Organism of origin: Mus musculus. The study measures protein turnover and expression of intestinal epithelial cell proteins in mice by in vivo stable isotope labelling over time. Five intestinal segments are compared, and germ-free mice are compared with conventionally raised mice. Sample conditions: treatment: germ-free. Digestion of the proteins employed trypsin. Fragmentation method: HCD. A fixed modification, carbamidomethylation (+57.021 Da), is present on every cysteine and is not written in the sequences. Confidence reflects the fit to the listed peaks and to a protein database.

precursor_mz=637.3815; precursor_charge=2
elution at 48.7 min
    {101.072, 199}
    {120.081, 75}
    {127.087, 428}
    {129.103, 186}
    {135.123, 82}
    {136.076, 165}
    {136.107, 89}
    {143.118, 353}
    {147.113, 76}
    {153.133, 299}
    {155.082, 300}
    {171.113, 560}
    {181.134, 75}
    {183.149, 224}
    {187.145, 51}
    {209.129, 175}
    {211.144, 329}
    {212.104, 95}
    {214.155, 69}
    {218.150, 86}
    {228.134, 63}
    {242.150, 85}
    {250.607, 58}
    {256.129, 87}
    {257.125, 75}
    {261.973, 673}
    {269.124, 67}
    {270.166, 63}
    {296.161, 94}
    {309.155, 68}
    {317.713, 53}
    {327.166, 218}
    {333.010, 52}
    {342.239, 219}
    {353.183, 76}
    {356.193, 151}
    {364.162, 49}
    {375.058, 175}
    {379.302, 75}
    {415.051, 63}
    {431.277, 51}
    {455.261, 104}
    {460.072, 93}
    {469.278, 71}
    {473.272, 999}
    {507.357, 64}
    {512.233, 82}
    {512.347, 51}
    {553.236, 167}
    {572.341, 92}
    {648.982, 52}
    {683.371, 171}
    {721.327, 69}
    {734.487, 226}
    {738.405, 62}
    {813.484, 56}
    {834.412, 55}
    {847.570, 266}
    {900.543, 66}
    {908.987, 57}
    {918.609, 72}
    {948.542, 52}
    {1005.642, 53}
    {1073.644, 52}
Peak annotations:
153.133 → y(1)
379.302 → y(3)
507.357 → y(4)
734.487 → y(6)
847.570 → y(7)
918.609 → y(8)
1005.642 → y(9)
155.082 → b(2)
269.124 → b(3)
135.123 → y(1)-18
136.107 → y(1)-17
127.087 → a(2)
356.193 → internal VQQ
469.278 → internal LVQQ
101.072 → Imm-Q
Proposed peptide: GPNSALVQQLIK[Label:13C(6)] (prob. 99%)
Molecular formula: C50[13C]6H98N16O17 | Calculated monoisotopic mass: 1272.7497 Da | Mass error: -1.0 ppm | Cleavages seen: 8 of 11 | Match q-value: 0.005 | Neutral mass: 1272.748 Da